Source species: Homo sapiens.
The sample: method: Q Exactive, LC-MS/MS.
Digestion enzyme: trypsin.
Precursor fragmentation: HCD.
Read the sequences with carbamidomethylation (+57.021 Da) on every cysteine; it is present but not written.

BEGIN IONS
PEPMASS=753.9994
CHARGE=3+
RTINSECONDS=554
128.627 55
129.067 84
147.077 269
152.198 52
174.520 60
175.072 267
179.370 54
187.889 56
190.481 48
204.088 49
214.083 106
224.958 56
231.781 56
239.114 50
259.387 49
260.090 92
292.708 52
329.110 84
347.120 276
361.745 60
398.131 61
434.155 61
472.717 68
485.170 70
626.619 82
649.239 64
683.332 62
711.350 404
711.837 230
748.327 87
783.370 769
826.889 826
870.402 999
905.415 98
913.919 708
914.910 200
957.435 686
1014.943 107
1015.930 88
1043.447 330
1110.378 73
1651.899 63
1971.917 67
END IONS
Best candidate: SSGN(+0.98)SSSSGSGSGSTSAGSSSPGARR [90%]
PTMs: deamidation on N4
Error: +7.4 ppm
Explained intensity: 78%
Taxon: Homo sapiens
Stretches of unproven order: G9-S10, G11-R25
Marked peaks: {"711.350": "y16²⁺", "783.370": "y18²⁺", "826.889": "y19²⁺", "870.402": "y20²⁺", "913.919": "y21²⁺", "957.435": "y22²⁺", "1014.943": "y23²⁺", "175.072": "b2", "347.120": "b4", "434.155": "b5", "1043.447": "b25²⁺", "905.415": "y21-NH3²⁺", "214.083": "b3-H2O", "329.110": "b4-H2O", "1110.378": "b14-NH3", "147.077": "a2", "748.327": "precursor-NH3³⁺", "129.067": "int AG", "260.090": "int SGN(+0.98)"}